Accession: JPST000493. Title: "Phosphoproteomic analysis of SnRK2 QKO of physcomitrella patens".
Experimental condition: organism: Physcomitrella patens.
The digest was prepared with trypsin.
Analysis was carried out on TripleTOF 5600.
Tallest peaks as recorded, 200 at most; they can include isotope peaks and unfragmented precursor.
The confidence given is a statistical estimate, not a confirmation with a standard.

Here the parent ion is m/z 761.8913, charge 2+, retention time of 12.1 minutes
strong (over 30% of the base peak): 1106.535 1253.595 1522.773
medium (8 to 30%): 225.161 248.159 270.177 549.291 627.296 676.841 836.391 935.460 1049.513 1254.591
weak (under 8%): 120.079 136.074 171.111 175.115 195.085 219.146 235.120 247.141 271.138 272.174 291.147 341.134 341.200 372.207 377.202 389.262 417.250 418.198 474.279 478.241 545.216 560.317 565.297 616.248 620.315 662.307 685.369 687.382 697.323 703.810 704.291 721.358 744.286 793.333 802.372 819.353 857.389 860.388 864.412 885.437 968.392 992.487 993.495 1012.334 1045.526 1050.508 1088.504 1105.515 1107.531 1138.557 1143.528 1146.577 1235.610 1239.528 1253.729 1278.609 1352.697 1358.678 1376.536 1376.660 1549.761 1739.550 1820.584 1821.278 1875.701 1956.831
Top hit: VAVFGGGVDTAATETK - 0.99
Modified residues: none; Molecular formula: C66H107N17O24; Mass error: +0.4 ppm; Share of listed intensity explained: 73%; Bond coverage: 14 of 15; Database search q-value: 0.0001; Order not shown by the fragments: V1-A2
Labelled peaks:
immonium F 120.079
b2 171.111
y2 248.159
b3 270.177
internal GGGV 271.138
y3 377.202
b4 417.250
b5 474.279
y4 478.241
y5 549.291
y6 620.315
y13(2+) 627.296
y14(2+) 676.841
b8 687.382
y7 721.358
y8 836.391
b10-18 885.437
y9 935.460
y10 992.487
y10 iso1 993.495
b12 1045.526
y11 1049.513
y11 iso1 1050.508
y12-18 1088.504
y12 1106.535
y12 iso1 1107.531
b13 1146.577
y13-18 1235.610
y13 1253.595
y13 iso1 1254.591
b15-18 1358.678
b15 1376.660
parent 1522.773